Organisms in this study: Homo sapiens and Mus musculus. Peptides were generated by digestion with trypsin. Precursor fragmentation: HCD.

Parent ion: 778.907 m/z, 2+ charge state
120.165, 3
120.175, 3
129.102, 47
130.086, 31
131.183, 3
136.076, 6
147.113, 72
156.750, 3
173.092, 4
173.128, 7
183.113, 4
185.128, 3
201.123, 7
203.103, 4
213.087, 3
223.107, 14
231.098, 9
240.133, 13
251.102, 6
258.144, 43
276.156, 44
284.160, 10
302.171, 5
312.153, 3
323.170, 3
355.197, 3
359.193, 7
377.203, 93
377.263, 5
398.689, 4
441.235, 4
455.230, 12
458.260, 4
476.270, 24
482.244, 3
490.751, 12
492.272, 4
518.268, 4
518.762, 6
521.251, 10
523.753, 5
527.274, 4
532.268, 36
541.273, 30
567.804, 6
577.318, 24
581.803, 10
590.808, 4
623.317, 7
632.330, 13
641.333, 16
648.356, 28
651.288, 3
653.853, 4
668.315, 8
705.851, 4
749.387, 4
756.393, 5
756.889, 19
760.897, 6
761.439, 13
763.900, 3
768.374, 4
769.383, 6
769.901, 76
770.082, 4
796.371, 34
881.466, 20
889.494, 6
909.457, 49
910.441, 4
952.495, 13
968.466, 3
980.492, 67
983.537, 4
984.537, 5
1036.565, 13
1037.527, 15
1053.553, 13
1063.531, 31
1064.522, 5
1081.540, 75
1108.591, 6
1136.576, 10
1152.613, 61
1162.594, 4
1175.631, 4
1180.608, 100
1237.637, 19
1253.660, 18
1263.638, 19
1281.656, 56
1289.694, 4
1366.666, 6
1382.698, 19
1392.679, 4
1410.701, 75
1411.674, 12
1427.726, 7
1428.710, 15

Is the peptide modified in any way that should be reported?
No reportable modification.

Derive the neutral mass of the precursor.
Evaluating 2 × (m/z − 1.00728) gives 1555.799 Da.

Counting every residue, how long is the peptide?
The peptide has 13 residues.

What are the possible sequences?
SYNRFQIATVTEK
Estimated probability: 99%

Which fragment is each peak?
147.113 = y(1) | 276.156 = y(2) | 377.203 = y(3) | 476.270 = y(4) | 577.318 = y(5) | 648.356 = y(6) | 761.439 = y(7) | 889.494 = y(8) | 1036.565 = y(9) | 653.853 = y(11)++ | 251.102 = b(2) | 521.251 = b(4) | 668.315 = b(5) | 796.371 = b(6) | 398.689 = b(6)++ | 909.457 = b(7) | 455.230 = b(7)++ | 980.492 = b(8) | 490.751 = b(8)++ | 1081.540 = b(9) | 541.273 = b(9)++ | 1180.608 = b(10) | 590.808 = b(10)++ | 1281.656 = b(11) | 641.333 = b(11)++ | 1410.701 = b(12) | 705.851 = b(12)++ | 129.102 = y(1)-H2O | 130.086 = y(1)-NH3 | 258.144 = y(2)-H2O | 359.193 = y(3)-H2O | 458.260 = y(4)-H2O | 1175.631 = y(10)-NH3 | 1289.694 = y(11)-NH3 | 651.288 = b(5)-NH3 | 1063.531 = b(9)-H2O | 1064.522 = b(9)-NH3 | 532.268 = b(9)-H2O++ | 1162.594 = b(10)-H2O | 581.803 = b(10)-H2O++ | 1263.638 = b(11)-H2O | 632.330 = b(11)-H2O++ | 1392.679 = b(12)-H2O | 223.107 = a(2) | 768.374 = a(6) | 881.466 = a(7) | 952.495 = a(8) | 1152.613 = a(10) | 1253.660 = a(11) | 1382.698 = a(12) | 769.901 = parent-H2O++ | 173.092 = int(AT) | 173.128 = int(TV-CO) | 183.113 = int(TV-H2O) | 185.128 = int(IA) | 201.123 = int(TV) | 203.103 = int(TE-CO) | 213.087 = int(TE-H2O) | 231.098 = int(TE) | 284.160 = int(TVT-H2O) | 302.171 = int(TVT) | 136.076 = imm(Y)

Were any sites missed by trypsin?
The chain stayed uncut after R4, which makes 1.

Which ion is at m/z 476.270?
The peak at m/z 476.270 is y(4): the last 4 residues (VTEK), charge 1+.

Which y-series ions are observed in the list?
y1, y2, y3, y4, y5, y6, y7, y8, y9 and y11.